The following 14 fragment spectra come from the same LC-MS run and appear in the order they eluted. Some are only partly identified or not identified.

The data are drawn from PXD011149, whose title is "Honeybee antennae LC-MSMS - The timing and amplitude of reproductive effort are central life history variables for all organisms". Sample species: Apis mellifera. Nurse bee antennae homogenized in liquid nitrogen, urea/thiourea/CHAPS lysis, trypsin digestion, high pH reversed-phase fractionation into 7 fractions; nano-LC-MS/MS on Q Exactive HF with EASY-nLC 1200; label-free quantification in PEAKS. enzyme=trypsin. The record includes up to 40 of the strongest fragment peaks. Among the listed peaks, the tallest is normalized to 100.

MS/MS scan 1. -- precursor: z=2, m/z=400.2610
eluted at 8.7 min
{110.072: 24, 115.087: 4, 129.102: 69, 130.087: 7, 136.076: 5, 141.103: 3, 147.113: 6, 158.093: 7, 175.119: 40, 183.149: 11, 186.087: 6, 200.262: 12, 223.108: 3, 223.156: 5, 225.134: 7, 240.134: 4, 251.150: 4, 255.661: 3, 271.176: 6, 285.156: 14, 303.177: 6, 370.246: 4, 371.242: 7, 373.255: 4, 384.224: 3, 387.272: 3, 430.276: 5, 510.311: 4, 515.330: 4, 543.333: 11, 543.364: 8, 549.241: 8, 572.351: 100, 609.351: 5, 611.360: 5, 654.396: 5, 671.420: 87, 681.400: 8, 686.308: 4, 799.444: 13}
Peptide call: KVGQVIR, 99%
PTMs: none
Monoisotopic mass: 798.5076 Da
Species: Apis mellifera
Assigned peaks: y1-NH3 at 158.09, y1 at 175.12, internal GQ at 186.09, y2-NH3 at 271.18, internal VGQ at 285.16, y3-NH3 at 370.25, internal VGQV at 384.22, y3 at 387.27, y4 at 515.33, y5 at 572.35, y6-NH3 at 654.40, y6 at 671.42

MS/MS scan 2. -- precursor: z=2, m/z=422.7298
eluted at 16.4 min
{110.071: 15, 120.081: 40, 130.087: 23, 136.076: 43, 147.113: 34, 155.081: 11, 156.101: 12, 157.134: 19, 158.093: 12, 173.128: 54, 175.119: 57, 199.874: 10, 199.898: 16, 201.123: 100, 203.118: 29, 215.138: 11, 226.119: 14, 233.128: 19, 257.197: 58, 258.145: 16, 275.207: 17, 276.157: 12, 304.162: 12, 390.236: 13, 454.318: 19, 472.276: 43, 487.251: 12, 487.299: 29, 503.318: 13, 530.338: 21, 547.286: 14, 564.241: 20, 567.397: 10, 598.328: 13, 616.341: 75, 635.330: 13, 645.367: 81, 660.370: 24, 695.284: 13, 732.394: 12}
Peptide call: DIEALQR, 90%
PTMs: none
Monoisotopic mass: 843.4450 Da
Species: Apis mellifera
Assigned peaks: y1-NH3 at 158.09, y1 at 175.12, a2 at 201.12, y4 at 487.30, y5-H2O at 598.33, y5 at 616.34

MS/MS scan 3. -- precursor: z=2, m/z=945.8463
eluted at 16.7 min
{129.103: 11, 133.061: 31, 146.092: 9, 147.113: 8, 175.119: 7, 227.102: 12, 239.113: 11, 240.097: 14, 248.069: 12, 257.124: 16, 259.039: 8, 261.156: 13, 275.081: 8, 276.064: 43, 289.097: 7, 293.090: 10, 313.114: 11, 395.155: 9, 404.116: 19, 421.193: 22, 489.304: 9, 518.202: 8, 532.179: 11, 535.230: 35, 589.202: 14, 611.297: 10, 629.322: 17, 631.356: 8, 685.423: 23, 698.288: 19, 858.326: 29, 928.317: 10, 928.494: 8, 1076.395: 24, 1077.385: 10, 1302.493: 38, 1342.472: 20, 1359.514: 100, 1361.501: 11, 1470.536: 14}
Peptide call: DC(+57.02)QQGPEMSC(+57.02)YNC(+57.02)NK, 99%
PTMs: carbamidomethylation on C2, carbamidomethylation on C10 and carbamidomethylation on C13
Monoisotopic mass: 1889.6801 Da
Species: Apis mellifera
Assigned peaks: y1-H2O at 129.10, y1 at 147.11, internal PE at 227.10, a2 at 248.07, internal QQ at 257.12, y2 at 261.16, internal NC(+57.02) at 275.08, b2 at 276.06, internal C(+57.02)Q at 289.10, b3 at 404.12, y3 at 421.19, y4-NH3 at 518.20, b4 at 532.18, y4 at 535.23, b5 at 589.20, y5 at 698.29, y6 at 858.33, b8-H2O at 928.32, y8 at 1076.40, y10 at 1302.49, y11-NH3 at 1342.47, y11 at 1359.51

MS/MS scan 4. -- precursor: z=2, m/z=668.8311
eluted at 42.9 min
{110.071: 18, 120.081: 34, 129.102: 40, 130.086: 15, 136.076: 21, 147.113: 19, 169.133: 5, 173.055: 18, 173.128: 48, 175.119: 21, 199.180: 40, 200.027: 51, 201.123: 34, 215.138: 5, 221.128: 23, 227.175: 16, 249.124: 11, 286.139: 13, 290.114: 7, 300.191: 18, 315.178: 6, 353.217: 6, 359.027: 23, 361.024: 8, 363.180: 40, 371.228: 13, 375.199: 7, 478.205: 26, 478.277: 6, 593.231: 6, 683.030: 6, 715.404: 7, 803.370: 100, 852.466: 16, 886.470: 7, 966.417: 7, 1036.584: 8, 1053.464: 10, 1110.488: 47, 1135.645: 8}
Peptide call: LLGSYPIDDGMR, 99%
PTMs: none
Monoisotopic mass: 1335.6493 Da
Species: Apis mellifera
Assigned peaks: Imm-Y at 136.08, internal DG at 173.06, y1 at 175.12, a2 at 199.18, b2 at 227.18, b4-H2O at 353.22, y3 at 363.18, b4 at 371.23, y4 at 478.21, y5 at 593.23, y7 at 803.37, y9 at 1053.46, y10 at 1110.49
Another precursor seems to contribute: SIVALHNLINNK/2 at m/z 668.39, with y1 at 147.11, b2 at 201.12, b3 at 300.19, y3 at 375.20, y6 at 715.40, y7 at 852.47, y9 at 1036.58

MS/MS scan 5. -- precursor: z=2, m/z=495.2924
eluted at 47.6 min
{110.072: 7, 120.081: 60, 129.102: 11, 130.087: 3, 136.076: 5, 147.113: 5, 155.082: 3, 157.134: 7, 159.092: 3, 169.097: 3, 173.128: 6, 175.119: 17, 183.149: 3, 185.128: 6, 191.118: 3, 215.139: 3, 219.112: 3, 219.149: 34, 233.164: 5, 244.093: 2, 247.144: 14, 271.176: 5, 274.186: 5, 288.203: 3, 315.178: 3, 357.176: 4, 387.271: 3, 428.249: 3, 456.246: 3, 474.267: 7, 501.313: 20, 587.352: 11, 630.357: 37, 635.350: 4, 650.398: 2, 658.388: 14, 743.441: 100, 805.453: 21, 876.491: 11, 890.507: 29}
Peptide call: IAFALAEVR, 99%
PTMs: none
Monoisotopic mass: 988.5706 Da
Species: Apis mellifera
Assigned peaks: Imm-F at 120.08, a2 at 157.13, y1 at 175.12, b2 at 185.13, y2 at 274.19, y4 at 474.27, b6 at 587.35, y6 at 658.39, y7 at 805.45, y8 at 876.49
Another precursor seems to contribute: VFLENVIR/2 at m/z 495.29, with b2 at 247.14, y2 at 288.20, y3 at 387.27, y4 at 501.31, y5 at 630.36, y6 at 743.44, y7 at 890.51

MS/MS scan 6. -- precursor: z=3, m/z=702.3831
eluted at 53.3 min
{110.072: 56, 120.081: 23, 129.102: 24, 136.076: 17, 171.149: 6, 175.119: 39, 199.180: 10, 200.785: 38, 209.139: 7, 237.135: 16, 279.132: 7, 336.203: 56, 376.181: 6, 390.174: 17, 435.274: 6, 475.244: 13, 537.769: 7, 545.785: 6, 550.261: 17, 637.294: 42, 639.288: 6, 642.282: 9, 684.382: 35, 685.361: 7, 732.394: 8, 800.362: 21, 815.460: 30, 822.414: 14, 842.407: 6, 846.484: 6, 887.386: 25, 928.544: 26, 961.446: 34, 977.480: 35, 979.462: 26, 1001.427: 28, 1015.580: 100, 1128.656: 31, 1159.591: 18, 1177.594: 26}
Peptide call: VVHVSSSSGHLSLIPSETLR, 90%
PTMs: none
Monoisotopic mass: 2104.1277 Da
Species: Apis mellifera
Assigned peaks: Imm-H at 110.07, a2 at 171.15, y1 at 175.12, internal VH-CO at 209.14, internal VH at 237.14, b3 at 336.20, b4 at 435.27, b11^2 at 545.79, y7 at 815.46, b9-H2O at 822.41, y8 at 928.54, b10 at 977.48, y9 at 1015.58, y10 at 1128.66, b12-H2O at 1159.59, b12 at 1177.59
Another precursor seems to contribute: LLKDDFLQQNSYSPYDR/3 at m/z 701.35, with y4 at 550.26, y5 at 637.29, b6 at 732.39, y6 at 800.36, y7 at 887.39, y8 at 1001.43

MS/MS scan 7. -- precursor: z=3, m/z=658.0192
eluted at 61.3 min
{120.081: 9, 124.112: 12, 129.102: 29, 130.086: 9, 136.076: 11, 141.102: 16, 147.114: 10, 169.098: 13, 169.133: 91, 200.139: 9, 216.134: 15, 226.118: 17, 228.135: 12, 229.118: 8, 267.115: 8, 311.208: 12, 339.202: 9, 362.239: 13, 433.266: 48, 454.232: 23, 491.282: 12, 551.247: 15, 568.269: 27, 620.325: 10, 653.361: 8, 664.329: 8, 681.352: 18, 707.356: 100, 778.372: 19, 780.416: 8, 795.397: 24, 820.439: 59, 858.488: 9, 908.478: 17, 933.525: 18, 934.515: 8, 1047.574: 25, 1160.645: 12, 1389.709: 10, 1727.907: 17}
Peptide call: LMPAGLDNLNLISEESKK, 99%
PTMs: none
Monoisotopic mass: 1971.0347 Da
Species: Apis mellifera
Assigned peaks: y1-H2O at 129.10, y1-NH3 at 130.09, y1 at 147.11, internal PAG at 226.12, internal PAGL at 339.20, y3 at 362.24, y4 at 491.28, internal PAGLDN at 568.27, y5 at 620.33, y6 at 707.36, y14^2 at 780.42, y7 at 820.44, y8 at 933.53, y9 at 1047.57, y10 at 1160.65, y12 at 1389.71, y16 at 1727.91

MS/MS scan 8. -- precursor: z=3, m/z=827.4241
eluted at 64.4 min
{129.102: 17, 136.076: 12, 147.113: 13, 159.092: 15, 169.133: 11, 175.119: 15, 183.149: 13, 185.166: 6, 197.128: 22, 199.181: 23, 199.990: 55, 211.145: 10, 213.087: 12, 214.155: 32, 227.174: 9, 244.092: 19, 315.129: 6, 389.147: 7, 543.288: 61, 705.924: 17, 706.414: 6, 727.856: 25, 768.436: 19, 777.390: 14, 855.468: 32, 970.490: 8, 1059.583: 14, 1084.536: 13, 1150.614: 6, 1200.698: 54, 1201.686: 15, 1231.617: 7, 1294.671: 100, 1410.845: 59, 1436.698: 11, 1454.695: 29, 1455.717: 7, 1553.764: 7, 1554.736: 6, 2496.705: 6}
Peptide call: LLNEASLWVC(+57.02)PINDSPKPPSSR, 90%
PTMs: carbamidomethylation on C10
Monoisotopic mass: 2479.2529 Da
Species: Apis mellifera
Assigned peaks: Imm-W at 159.09, y1 at 175.12, internal PI-CO at 183.15, a2 at 199.18, internal PI at 211.15, b2 at 227.17, internal NE at 244.09, internal NEA at 315.13, y5 at 543.29, y13^2 at 727.86, y7 at 768.44, y14^2 at 777.39, y8 at 855.47, y9 at 970.49, y10 at 1084.54, y12 at 1294.67, y13-H2O at 1436.70, y13 at 1454.70, y14 at 1553.76

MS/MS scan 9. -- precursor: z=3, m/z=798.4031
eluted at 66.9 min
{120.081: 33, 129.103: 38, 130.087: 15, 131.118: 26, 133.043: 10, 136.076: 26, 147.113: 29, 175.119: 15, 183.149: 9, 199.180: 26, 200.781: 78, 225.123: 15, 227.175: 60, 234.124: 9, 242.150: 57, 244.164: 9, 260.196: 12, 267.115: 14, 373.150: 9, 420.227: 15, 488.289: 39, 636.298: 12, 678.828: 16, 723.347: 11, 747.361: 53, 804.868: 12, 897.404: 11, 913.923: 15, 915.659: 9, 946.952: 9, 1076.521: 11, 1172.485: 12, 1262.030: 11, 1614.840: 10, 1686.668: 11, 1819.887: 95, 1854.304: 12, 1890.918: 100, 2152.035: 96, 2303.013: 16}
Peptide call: IQNFAGGEVDRPIVNFSEC(+57.02)LK, 90%
PTMs: carbamidomethylation on C19
Monoisotopic mass: 2392.1845 Da
Species: Apis mellifera
Assigned peaks: Imm-F at 120.08, y1-H2O at 129.10, y1-NH3 at 130.09, Imm-C(cam) at 133.04, y1 at 147.11, b2-NH3 at 225.12, b2 at 242.15, y2 at 260.20, y3 at 420.23, y5 at 636.30, y7 at 897.40, y19^2 at 1076.52, y16 at 1819.89, y17 at 1890.92, y19 at 2152.04

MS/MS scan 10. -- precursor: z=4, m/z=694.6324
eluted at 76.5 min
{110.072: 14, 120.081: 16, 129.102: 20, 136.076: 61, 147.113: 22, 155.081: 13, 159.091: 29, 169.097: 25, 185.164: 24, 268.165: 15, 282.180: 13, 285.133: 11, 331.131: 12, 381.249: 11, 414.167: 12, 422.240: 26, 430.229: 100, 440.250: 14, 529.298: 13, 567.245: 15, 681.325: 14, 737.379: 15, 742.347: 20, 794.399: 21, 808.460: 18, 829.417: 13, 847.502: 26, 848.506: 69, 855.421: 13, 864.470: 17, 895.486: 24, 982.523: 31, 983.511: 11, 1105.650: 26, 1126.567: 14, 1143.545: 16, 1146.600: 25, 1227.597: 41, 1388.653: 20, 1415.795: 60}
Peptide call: VIDSLQLVDKRPEIATPANWVPGEK, 60%
Assigned peaks: y1-H2O at 129.10, y1 at 147.11, Imm-W at 159.09, a2 at 185.16, y4 at 430.23, y5 at 529.30, y7 at 829.42

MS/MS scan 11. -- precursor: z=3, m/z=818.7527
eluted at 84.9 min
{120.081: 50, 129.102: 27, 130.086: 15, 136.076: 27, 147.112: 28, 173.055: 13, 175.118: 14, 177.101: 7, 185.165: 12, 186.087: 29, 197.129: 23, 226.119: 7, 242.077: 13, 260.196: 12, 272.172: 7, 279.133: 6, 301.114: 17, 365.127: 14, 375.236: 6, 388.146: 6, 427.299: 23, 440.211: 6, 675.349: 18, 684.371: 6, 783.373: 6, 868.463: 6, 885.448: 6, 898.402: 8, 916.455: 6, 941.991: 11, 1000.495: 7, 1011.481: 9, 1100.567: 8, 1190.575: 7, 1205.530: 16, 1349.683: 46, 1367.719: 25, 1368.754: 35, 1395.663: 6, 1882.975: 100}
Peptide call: NADIASPPGYTPAVALFHAADSIR, 90%
PTMs: none
Monoisotopic mass: 2453.2339 Da
Species: Apis mellifera
Assigned peaks: Imm-F at 120.08, Imm-Y at 136.08, y1 at 175.12, b2 at 186.09, b3 at 301.11, y3 at 375.24, y13^2 at 684.37, y8 at 916.46, y18^2 at 941.99, y10 at 1100.57, y13 at 1367.72, y18 at 1882.98

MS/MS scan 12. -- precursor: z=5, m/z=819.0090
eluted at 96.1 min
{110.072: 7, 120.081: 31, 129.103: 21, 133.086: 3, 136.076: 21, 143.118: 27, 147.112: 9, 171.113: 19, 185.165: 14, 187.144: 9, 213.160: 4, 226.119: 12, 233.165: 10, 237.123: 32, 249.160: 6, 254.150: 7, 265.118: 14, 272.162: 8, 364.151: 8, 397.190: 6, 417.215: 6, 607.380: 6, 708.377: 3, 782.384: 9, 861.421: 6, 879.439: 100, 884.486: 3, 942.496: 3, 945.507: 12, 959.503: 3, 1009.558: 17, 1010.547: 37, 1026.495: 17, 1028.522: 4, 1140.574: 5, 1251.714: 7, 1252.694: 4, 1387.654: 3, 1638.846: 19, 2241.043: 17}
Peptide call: AVTYLNDPNVHFIGTNNDIERPSPSANKFPGTGC(+57.02)FIK, 60%
Assigned peaks: Imm-H at 110.07, Imm-F at 120.08, y1-H2O at 129.10, Imm-Y at 136.08, a2 at 143.12, y1 at 147.11, b2 at 171.11, internal TY-CO at 237.12, b3-H2O at 254.15, internal TY at 265.12, b3 at 272.16, b4-H2O at 417.22, internal PNVHFI at 708.38, y7 at 782.38, y8-H2O at 861.42, y8 at 879.44, y9 at 1026.50

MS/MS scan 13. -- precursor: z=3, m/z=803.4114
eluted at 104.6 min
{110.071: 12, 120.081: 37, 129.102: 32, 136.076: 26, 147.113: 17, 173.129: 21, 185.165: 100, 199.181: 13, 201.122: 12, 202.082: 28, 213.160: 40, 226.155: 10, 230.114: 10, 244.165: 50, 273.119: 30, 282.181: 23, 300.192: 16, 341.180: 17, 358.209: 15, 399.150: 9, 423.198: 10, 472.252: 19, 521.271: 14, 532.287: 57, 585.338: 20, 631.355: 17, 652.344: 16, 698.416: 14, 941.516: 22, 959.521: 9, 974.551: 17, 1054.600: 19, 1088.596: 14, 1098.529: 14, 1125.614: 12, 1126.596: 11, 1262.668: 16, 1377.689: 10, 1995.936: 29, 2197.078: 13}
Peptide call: IVSLTQEEMDHALNEILNNPK, 99%
PTMs: none
Monoisotopic mass: 2407.2053 Da
Species: Apis mellifera
Assigned peaks: Imm-H at 110.07, y1-H2O at 129.10, y1 at 147.11, internal SL-CO at 173.13, a2 at 185.17, internal SL at 201.12, b2 at 213.16, y2-H2O at 226.16, internal TQ at 230.11, y2 at 244.17, b3-H2O at 282.18, b3 at 300.19, y3-NH3 at 341.18, y3 at 358.21, y4 at 472.25, y5 at 585.34, y6 at 698.42, y8 at 941.52, y9 at 1054.60, y19^2 at 1098.53, y10 at 1125.61, y11 at 1262.67, y12 at 1377.69, y17 at 1995.94

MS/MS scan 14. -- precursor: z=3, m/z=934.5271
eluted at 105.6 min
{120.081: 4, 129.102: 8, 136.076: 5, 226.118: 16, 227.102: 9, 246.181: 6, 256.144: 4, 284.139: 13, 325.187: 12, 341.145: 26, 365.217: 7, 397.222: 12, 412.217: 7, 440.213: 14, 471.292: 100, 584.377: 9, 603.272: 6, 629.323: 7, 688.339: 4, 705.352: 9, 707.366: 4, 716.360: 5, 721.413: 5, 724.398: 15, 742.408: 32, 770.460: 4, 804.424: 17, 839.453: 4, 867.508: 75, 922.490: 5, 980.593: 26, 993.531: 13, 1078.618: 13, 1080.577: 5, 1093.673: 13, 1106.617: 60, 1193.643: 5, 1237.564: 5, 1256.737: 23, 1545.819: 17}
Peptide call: IANSDKLPPGLPENVYILPWIPQVK, 99%
PTMs: none
Monoisotopic mass: 2800.5527 Da
Species: Apis mellifera
Assigned peaks: y1-H2O at 129.10, Imm-Y at 136.08, internal PQ at 226.12, internal PE at 227.10, y2 at 246.18, internal PW-CO at 256.14, internal PW at 284.14, internal PQV at 325.19, internal PEN at 341.15, internal LPPG at 365.22, internal LPW at 397.22, internal PENV at 440.21, y4 at 471.29, y5 at 584.38, internal PENVY at 603.27, b6 at 629.32, internal PENVYI at 716.36, b7-H2O at 724.40, b7 at 742.41, y6 at 770.46, b8 at 839.45, y7 at 867.51, y8 at 980.59, b10 at 993.53, y19-NH3^2 at 1078.62, y9 at 1093.67, b11 at 1106.62, y10 at 1256.74, b15 at 1545.82